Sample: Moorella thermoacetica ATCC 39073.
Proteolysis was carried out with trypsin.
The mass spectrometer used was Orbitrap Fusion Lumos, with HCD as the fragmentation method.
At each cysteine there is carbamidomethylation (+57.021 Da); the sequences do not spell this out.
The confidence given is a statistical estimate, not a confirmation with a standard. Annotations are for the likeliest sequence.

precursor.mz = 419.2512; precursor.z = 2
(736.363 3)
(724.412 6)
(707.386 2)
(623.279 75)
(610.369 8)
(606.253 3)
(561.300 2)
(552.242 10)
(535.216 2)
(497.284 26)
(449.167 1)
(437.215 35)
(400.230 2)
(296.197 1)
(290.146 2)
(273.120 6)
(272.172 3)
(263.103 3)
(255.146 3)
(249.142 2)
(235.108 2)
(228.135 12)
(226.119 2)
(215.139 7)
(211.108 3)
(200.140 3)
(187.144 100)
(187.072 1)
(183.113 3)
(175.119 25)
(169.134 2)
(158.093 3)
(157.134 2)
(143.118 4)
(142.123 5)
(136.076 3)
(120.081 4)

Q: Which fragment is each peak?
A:
  175.119 y1 +R
  272.172 y2 +P
  400.230 y3 +Q
  497.284 y4 +P
  249.142 y4++
  610.369 y5 +L
  724.412 y6 +N
  228.135 b2 +LN
  158.093 y1-NH3
  255.146 y2-NH3
  707.386 y6-NH3
  211.108 b2-NH3
  200.140 a2

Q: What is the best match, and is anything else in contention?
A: {"LNLPQPR": "85%", "LNIPQPR": "15%"}
Mass alone cannot separate the I and L versions.

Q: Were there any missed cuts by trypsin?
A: There are none.